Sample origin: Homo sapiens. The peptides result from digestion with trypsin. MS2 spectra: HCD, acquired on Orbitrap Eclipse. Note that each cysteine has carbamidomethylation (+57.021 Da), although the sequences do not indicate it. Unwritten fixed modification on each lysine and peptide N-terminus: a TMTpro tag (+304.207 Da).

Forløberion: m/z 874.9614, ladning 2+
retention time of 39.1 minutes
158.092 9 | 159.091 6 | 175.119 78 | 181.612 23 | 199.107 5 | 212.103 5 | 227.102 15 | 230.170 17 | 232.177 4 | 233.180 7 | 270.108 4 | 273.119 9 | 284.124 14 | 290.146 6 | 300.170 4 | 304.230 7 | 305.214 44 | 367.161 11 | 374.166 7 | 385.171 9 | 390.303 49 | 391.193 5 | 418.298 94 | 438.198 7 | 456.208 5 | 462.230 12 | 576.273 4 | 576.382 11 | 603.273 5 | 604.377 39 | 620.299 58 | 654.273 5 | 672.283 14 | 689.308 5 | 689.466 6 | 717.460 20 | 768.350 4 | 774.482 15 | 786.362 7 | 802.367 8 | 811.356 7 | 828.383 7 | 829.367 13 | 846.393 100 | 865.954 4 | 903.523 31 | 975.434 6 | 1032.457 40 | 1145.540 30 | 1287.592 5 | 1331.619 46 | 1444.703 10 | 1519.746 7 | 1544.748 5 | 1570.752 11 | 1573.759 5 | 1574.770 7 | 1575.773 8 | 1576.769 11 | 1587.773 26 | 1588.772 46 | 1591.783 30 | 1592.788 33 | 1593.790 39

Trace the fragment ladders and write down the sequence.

The precursor at m/z 874.9614 with charge 2+ has a neutral mass of 1747.908 Da.

y series, reading in from the C-terminus, initial value water plus a proton (19.018):
y1 175.119: +156.101 = R
y2 290.146: +115.027 = D
y3 391.193: +101.047 = T
y4 462.230: +71.037 = A
y6 620.299: +158.069 = a gap consistent with A + S, or G + T
y8 846.393: +226.094 = a gap consistent with E + P
y9 975.434: +129.041 = E
y10 1032.457: +57.023 = G
y11 1145.540: +113.083 = L/I
y12 1331.619: +186.079 = W
Intact peptide (MH+) less the final y ion: 417.30 = L/I with the terminal +304.21

b series (read from the N-terminus; start 1.007, a proton):
b1 418.298: +417.291 = L/I with the terminal +304.21
b2 604.377: +186.079 = W
b3 717.460: +113.083 = L/I
b4 774.482: +57.022 = G
b5 903.523: +129.041 = E

Together the steps give LWLGE[226.094 Da][158.069 Da]ATDR, with each open stretch written as its mass. L is written for L/I.

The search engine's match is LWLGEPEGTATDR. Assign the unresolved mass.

- PE: calculated 226.095, observed 226.094
- GT: calculated 158.069, observed 158.069
Its calculated mass is 1747.907 Da, and the precursor gives 1747.908.

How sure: 99%
Interpreted peaks: y1-NH3 at 158.092, immonium W at 159.091, y1 at 175.119, internal-EP-CO at 199.107, internal-EP at 227.102, y2-NH3 at 273.119, internal-GEP at 284.124, y2 at 290.146, internal-WL at 300.170, cleaved tag at 305.214, y3-NH3 at 374.166, internal-PEGT at 385.171, a1 at 390.303, y3 at 391.193, b1 at 418.298, internal-PEGTA at 456.208, y4 at 462.230, a2 at 576.382, y6-NH3 at 603.273, b2 at 604.377, y6 at 620.299, a3 at 689.466, b3 at 717.460, b4 at 774.482, y8-H2O at 828.383, y8-NH3 at 829.367, y8 at 846.393, precursor-H2O++ at 865.954, b5 at 903.523, y9 at 975.434, y10 at 1032.457, y11 at 1145.540, y12 at 1331.619